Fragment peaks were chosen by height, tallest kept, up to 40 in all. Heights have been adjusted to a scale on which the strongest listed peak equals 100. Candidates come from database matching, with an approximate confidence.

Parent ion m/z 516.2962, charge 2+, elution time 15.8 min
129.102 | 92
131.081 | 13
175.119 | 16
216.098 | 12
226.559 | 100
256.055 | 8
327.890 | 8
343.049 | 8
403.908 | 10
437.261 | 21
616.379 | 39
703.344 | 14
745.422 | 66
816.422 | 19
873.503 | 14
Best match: SAKEVTQLR
Chance of being right: 99%
Next best: n/a
Molecular formula: C43H78N14O15
Calculated monoisotopic mass: 1030.5771 Da
Precursor error: +0.7 ppm
Matched intensity: 35%
Backbone bonds with an ion: 4 of 8
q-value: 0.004
Protein: Keratin, type I cytoskeletal 9 (KRT9, P35527)
Location: 366-374
Protein's organism: Homo sapiens
Annotation:
| m/z | ion |
|---|---|
| 745.422 | y(6) |
| 616.379 | y(5) |
| 437.261 | y(7)(2+) |
| 175.119 | y(1) |
| 131.081 | a(2) |

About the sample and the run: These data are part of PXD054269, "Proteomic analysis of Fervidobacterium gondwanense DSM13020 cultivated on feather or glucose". The biological source of the sample is Fervidobacterium gondwanense DSM 13020. The sample: strain: DSM 13020; genome: CP126501. Cleavage enzyme: trypsin. The instrument was Orbitrap Exploris 480.